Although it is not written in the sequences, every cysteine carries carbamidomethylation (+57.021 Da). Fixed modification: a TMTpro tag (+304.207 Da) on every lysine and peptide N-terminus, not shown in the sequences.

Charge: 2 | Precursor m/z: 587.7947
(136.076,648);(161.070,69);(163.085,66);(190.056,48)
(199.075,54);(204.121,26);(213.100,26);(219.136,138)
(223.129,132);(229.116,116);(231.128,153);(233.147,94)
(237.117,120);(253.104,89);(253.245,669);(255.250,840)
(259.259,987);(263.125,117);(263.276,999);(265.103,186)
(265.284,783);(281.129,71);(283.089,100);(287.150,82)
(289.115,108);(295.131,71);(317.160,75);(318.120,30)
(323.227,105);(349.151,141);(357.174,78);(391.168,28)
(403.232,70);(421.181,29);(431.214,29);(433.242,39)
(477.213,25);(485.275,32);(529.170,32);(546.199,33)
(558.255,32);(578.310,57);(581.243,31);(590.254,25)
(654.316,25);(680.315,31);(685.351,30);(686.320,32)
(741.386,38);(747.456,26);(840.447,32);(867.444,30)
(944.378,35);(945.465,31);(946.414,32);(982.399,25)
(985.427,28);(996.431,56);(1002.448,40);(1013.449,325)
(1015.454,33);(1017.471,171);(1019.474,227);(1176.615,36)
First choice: unknown

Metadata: The sample was prepared from Cricetulus griseus. Experimental condition: run type: fraction series; strain: CHO-K1 GS; material: cells; extract: tryptic peptides, high pH reversed-phase fraction; fraction: fraction 1. The digestion used trypsin. The peptides were measured on timsTOF Pro.